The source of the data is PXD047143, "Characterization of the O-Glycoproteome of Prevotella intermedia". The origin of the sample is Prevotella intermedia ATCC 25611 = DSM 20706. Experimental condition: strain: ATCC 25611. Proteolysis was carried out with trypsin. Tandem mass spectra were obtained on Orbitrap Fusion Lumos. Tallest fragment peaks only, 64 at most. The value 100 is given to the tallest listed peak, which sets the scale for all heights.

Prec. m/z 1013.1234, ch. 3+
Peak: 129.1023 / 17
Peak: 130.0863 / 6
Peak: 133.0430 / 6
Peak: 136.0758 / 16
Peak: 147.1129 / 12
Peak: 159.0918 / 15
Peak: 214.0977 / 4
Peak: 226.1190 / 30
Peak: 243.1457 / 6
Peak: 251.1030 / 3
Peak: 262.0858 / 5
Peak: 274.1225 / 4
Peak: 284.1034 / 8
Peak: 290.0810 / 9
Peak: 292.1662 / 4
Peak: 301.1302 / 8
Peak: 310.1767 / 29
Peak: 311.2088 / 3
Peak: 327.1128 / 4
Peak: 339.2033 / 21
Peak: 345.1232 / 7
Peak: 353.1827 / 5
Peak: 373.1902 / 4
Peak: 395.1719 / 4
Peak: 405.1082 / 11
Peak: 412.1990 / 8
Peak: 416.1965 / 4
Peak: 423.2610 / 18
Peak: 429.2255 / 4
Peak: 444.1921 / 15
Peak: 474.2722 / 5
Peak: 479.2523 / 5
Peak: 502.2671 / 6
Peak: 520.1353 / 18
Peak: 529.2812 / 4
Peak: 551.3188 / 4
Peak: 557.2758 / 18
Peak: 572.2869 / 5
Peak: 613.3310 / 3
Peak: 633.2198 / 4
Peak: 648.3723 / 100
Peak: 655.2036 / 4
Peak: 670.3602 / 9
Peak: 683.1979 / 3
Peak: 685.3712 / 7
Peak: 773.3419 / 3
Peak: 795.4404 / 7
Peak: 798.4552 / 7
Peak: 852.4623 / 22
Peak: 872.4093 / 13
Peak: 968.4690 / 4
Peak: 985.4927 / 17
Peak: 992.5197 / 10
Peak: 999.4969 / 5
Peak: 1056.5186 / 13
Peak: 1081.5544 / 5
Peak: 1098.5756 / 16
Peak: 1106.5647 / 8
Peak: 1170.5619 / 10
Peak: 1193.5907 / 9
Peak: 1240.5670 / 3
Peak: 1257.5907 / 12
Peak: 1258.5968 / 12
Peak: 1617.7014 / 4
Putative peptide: WNKPSC(+57.02)VLIC(+57.02)EDDYSNGM(+15.99)GFPQIYK
Match probability: 0.99
Elemental formula: C134H197N33O42S3
Calculated mass: 3036.3456 Da
Explained intensity: 90%
Backbone bonds with an ion: 19 of 24
Observed mass: 3036.348 Da
Order not shown by the fragments: W1-N2, P4-C6, E11-D13
Peak assignments: y1 = 147.1129; y2 = 310.1767; y3 = 423.2610; y4 = 551.3188; y5 = 648.3723; y6 = 795.4404; y7 = 852.4623; y8 = 999.4969; y9 = 1056.5186; y10 = 1170.5619; y11 = 1257.5907; b2 = 301.1302; b3 = 429.2255; b6 = 773.3419; b7 = 872.4093; b8 = 985.4927; b9 = 1098.5756; b10 = 1258.5968; b13 = 1617.7014; y1-H2O = 129.1023; y1-NH3 = 130.0863; y2-H2O = 292.1662; y9-CH4SO = 992.5197; y10-CH4SO = 1106.5647; y11-CH4SO = 1193.5907; y11-NH3 = 1240.5670; b2-NH3 = 284.1034; b3-NH3 = 412.1990; b8-NH3 = 968.4690; b9-NH3 = 1081.5544; int(PQ) = 226.1190; int(NK) = 243.1457; int(YS) = 251.1030; int(GM(+15.99)G) = 262.0858; int(IC(+57.02)) = 274.1225; int(C(+57.02)E) = 290.0810; int(PSC(+57.02)-H2O) = 327.1128; int(PQI) = 339.2033; int(PSC(+57.02)) = 345.1232; int(C(+57.02)VL) = 373.1902; int(C(+57.02)ED) = 405.1082; int(PSC(+57.02)V) = 444.1921; int(PQIY) = 502.2671; int(C(+57.02)EDD) = 520.1353; int(PSC(+57.02)VL) = 557.2758; int(PSC(+57.02)VLI) = 670.3602; imm(C(cam)) = 133.0430; imm(Y) = 136.0758; imm(W) = 159.0918